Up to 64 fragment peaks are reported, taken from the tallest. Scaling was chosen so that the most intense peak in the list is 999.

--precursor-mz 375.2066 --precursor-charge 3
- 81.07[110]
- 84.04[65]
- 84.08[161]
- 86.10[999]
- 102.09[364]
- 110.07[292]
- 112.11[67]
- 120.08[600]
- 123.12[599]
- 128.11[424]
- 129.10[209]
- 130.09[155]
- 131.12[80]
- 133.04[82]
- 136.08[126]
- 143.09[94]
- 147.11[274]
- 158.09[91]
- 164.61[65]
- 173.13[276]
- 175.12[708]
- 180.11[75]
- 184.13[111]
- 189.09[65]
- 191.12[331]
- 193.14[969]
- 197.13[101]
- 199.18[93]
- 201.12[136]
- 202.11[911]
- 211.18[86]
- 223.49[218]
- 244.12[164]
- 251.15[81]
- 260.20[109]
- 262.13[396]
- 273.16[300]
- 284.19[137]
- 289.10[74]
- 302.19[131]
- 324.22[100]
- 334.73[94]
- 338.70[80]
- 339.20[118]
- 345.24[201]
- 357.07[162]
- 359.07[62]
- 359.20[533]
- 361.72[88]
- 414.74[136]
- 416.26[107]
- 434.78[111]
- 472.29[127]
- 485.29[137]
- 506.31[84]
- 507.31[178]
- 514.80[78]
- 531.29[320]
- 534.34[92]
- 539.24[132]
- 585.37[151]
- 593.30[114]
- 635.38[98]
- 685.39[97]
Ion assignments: imm(Q-17) at 84.04, imm(L/I) at 86.10, imm(H) at 110.07, a1 at 133.04, y1-17 at 158.09, y1 at 175.12, y3^2 at 180.11, y5-18^2 at 284.19, b2 at 289.10, y3 at 359.20, y6^2 at 361.72, y4 at 472.29, b4 at 539.24, y5 at 585.37
Best match: C(+57.02)QLHLLPSR [high]
Mods: carbamidomethylation on C1
Calculated mass: 1122.5968 Da
Error: +1.0 ppm
Matched intensity: 26%
Bonds covered: 6 of 8
Protein: Guanine nucleotide-exchange factor SEC12 (Preb, Q9WUQ2)
Order not shown by the fragments: C1-Q2, P7-S8

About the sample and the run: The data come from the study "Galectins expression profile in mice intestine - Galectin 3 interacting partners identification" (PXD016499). organism=Mus musculus. Recorded for this sample: strain: C57BL/6; material: jejunum enterocytes. The peptides result from digestion with trypsin. MS2 fragmentation method: HCD.